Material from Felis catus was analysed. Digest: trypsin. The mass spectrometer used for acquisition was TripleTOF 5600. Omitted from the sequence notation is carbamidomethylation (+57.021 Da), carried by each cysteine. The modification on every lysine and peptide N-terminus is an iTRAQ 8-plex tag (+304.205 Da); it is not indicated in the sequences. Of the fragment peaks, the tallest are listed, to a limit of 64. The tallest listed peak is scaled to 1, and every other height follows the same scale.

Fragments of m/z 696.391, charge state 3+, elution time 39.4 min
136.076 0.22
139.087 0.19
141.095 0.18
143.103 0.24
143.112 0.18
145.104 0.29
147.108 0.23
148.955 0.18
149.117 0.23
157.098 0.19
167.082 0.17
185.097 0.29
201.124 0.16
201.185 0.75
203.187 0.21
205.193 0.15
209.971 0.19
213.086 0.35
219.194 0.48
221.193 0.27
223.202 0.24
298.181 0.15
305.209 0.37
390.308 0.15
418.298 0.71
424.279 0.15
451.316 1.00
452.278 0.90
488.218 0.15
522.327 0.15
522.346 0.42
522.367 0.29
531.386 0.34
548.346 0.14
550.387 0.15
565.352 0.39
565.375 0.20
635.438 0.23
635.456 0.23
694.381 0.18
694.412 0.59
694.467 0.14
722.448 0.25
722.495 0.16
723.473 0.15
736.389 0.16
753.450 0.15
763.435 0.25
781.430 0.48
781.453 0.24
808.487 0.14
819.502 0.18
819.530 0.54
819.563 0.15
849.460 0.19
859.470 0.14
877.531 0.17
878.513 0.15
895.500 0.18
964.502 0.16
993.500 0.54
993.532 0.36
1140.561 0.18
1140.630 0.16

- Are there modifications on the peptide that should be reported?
  No reportable modification.

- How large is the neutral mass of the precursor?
  With 1.00728 as the proton mass, (m/z − 1.00728) × 3 = 2086.151 Da.

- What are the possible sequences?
  FLESPDFQPSIAK (0.99)

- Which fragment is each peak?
  451.32 = y1+; 452.28 = b1+; 694.41 = b3+; 819.53 = y5+; 781.43 = b4+; 522.35 = y2+; 993.53 = b6+; 763.44 = b4-H2O+; 635.44 = y3+; 565.38 = b2+; 424.28 = a1+